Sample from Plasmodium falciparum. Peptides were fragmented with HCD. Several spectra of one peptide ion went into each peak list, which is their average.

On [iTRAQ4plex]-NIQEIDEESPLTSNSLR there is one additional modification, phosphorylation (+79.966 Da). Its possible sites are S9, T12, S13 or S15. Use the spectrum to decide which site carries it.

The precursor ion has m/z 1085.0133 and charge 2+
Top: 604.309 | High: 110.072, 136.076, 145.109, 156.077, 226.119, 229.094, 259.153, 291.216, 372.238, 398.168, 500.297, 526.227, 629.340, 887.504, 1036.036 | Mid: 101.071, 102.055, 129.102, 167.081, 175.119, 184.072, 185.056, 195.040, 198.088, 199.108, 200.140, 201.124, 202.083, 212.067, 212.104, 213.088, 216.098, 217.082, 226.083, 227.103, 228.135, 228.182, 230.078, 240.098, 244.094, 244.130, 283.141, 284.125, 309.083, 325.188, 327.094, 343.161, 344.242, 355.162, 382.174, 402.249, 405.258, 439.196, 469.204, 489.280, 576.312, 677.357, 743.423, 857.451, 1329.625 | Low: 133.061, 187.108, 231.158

Answer: S9 ([iTRAQ4plex]-NIQEIDEES[Phospho]PLTSNSLR). ion(s): y6 at 677.357 and y8 at 887.504 | fits: S9 | does not fit: T12. There is a fit between y5 at 576.312, y6 at 677.357 and y8 at 887.504 and S9, and none between y5 at 576.312, y6 at 677.357 and y8 at 887.504 and S13. Agreement with y5 at 576.312, y6 at 677.357 and y8 at 887.504 is found for S9 but not for S15.

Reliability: 99%
Marked peaks:
101.071	Q immonium
102.055	E immonium
145.109	intact tag
175.119	y1
231.158	a1
259.153	b1
344.242	a2
372.238	b2
489.280	y4
500.297	b3
576.312	y5
629.340	b4
677.357	y6
857.451	b6
887.504	y8
1036.036	p-98^2+
1329.625	y12-98